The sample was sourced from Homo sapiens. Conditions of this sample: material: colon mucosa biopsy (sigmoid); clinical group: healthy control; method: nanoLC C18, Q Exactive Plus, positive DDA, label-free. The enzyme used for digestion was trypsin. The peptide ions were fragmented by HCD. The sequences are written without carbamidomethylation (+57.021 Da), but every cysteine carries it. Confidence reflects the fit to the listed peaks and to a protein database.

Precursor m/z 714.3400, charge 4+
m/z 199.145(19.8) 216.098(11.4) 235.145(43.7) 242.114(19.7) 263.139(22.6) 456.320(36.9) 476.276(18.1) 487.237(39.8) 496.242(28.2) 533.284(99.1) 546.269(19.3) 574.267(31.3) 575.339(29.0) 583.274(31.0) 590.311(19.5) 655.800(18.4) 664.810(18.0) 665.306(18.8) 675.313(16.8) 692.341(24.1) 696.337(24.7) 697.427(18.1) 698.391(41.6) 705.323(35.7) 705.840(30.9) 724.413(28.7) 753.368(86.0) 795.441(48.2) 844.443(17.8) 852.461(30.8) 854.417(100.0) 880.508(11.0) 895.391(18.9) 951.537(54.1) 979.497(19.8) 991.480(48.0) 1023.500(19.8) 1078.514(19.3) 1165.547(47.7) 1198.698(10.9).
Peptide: HIAFSGNKWEQKVYSSHTGYPGGFR as its M+1 isotope
Conf.: 45%
Also possible: HIAFSGN[Deamidated]KWEQKVYSSHTGYPGGFR (confidence 25%); HIAFSGNKWEQ[Deamidated]KVYSSHTGYPGGFR (confidence 20%)
Taxon: Homo sapiens
Identified fragments (first sequence): 235.145 [int VY-CO], 263.139 [int VY], 487.237 [y9-H2O++], 496.242 [y9++], 533.284 [y5], 574.267 [y11-H2O++], 583.274 [y11++], 655.800 [y12-H2O++], 664.810 [y12++], 665.306 [y12++ isotope], 696.337 [y6], 753.368 [y7], 854.417 [y8], 991.480 [y9], 1078.514 [y10], 1165.547 [y11]